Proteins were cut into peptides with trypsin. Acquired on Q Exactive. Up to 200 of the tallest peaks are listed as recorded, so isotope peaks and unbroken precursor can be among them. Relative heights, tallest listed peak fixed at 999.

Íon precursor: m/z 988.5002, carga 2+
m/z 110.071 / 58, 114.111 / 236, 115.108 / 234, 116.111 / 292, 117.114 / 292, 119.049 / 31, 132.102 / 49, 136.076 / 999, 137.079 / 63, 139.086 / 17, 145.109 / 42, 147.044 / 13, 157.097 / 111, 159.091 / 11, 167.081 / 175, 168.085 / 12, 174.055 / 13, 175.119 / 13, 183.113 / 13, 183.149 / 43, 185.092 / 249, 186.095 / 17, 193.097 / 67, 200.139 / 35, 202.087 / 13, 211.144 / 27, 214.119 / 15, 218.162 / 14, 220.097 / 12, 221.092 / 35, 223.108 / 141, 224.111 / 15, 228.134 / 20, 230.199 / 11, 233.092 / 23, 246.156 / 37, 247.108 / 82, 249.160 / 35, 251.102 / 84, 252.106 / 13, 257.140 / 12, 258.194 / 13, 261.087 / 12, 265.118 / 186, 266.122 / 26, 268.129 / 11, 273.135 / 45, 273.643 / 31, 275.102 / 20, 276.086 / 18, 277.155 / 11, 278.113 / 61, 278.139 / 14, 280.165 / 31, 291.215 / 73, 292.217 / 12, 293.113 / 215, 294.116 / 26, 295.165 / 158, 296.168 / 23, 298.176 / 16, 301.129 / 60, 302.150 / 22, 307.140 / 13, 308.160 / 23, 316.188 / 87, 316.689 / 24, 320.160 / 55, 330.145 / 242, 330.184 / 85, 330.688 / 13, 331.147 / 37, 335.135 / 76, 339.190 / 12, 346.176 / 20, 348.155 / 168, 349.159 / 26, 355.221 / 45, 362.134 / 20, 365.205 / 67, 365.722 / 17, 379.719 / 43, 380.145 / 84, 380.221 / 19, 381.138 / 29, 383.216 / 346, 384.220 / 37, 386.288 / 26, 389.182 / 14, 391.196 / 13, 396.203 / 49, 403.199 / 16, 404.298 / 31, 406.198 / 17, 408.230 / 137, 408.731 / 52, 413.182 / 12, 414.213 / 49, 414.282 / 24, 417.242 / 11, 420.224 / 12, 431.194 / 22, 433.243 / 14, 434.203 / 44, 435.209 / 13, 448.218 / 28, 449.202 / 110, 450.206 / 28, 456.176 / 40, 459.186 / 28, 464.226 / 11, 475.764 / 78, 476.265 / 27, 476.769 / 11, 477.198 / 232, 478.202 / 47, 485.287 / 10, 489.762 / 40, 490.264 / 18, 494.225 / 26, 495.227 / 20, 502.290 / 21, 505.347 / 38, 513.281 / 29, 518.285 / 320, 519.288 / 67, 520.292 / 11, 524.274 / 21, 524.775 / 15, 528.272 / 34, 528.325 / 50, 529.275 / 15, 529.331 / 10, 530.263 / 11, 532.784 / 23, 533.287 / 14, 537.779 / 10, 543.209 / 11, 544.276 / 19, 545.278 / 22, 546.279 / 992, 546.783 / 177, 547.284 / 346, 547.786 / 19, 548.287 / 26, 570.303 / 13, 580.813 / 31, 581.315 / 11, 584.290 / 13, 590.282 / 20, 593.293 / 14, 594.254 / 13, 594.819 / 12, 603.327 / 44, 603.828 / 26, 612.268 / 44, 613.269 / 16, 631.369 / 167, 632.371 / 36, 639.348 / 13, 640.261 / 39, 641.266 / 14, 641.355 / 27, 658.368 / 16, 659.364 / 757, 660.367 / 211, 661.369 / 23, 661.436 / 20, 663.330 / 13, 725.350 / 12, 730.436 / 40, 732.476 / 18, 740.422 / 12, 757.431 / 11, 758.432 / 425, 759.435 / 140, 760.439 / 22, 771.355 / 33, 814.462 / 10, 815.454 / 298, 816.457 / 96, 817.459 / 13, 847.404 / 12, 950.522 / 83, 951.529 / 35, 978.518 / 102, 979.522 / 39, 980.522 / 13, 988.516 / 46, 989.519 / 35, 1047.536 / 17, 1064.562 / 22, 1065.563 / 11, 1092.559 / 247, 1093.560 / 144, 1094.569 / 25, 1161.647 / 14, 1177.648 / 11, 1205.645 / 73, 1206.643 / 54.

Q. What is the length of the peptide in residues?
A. A total of 15 residues.

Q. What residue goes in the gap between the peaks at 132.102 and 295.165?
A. The residue mass of tyrosine (Y) is 163.063, which matches the gap of 163.063.

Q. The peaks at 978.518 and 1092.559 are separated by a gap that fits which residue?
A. Gap: 114.041 | Match: asparagine (N) | Residue mass: 114.043

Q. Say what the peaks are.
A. H immonium (110.071) | reporter ion (114.111) | reporter ion (115.108) | reporter ion (116.111) | reporter ion (117.114) | y(1) (132.102) | Y immonium (136.076) | Y immonium isotope (137.079) | intact tag (145.109) | int VG (157.097) | int PS-H2O (167.081) | int PS-H2O isotope (168.085) | int LP-CO (183.149) | int PS (185.092) | int PS isotope (186.095) | int GY-CO (193.097) | int NL-CO (200.139) | int LP (211.144) | a(1) (218.162) | int GY (221.092) | int SY-CO (223.108) | int SY-CO isotope (224.111) | int NL (228.134) | int SY-H2O (233.092) | b(1) (246.156) | int SY (251.102) | int SY isotope (252.106) | int YE-CO (265.118) | int YE-CO isotope (266.122) | int HY-CO (273.135) | int YE-H2O (275.102) | y(2)-H2O (277.155) | int YN (278.113) | int LPS-H2O (280.165) | int YE (293.113) | int YE isotope (294.116) | y(2) (295.165) | y(2) isotope (296.168) | int LPS (298.176) | int HY (301.129) | int VGY (320.160) | int PSY-H2O (330.145) | int PSY-H2O isotope (331.147) | int GYN (335.135) | int PSY (348.155) | int PSY isotope (349.159) | a(2) (355.221) | int SYE-H2O (362.134) | b(2)-H2O (365.205) | int SYE (380.145) | b(2) (383.216) | b(2) isotope (384.220) | int YNL (391.196) | y(3)-H2O (406.198) | int HYI (414.213) | int YIVG (433.243) | int VGYN (434.203) | int VGYN isotope (435.209) | int GYNL (448.218) | int YEY (456.176) | int PSYE (477.198) | int PSYE isotope (478.202) | b(7)^2 (489.762) | b(7)^2 isotope (490.264) | int HYIV (513.281) | a(3) (518.285) | a(3) isotope (519.288) | a(3) 2nd isotope (520.292) | b(3)-H2O (528.272) | b(3)-H2O isotope (529.275) | b(8)-H2O^2 (537.779) | int SYEY (543.209) | b(3) (546.279) | b(3) isotope (547.284) | b(3) 2nd isotope (548.287) | b(9)^2 (603.327) | b(9)^2 isotope (603.828) | a(4) (631.369) | a(4) isotope (632.371) | int PSYEY (640.261) | int PSYEY isotope (641.266) | b(4)-H2O (641.355) | b(4) (659.364) | b(4) isotope (660.367) | b(4) 2nd isotope (661.369) | a(5) (730.436) | b(5)-H2O (740.422) | b(5) (758.432) | b(5) isotope (759.435) | b(5) 2nd isotope (760.439) | y(6) (771.355) | b(6) (815.454) | b(6) isotope (816.457) | b(6) 2nd isotope (817.459) | a(7) (950.522) | a(7) isotope (951.529) | b(7) (978.518) | b(7) isotope (979.522) | b(7) 2nd isotope (980.522) | a(8) (1064.562) | a(8) isotope (1065.563) | b(8) (1092.559) | b(8) isotope (1093.560) | b(8) 2nd isotope (1094.569) | a(9) (1177.648) | b(9) (1205.645) | b(9) isotope (1206.643)

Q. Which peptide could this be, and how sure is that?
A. [+144.1021]-THYIVGYNLPSYEYL - 99%

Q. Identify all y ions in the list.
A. y1, y2 and y6.

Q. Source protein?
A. Dolichyl-diphosphooligosaccharide--protein glycosyltransferase subunit 1 (Rpn1, Q91YQ5), residues 329 to 343.

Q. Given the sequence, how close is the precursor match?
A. Computed m/z 988.4997, giving +0.5 ppm error.

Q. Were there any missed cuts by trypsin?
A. None.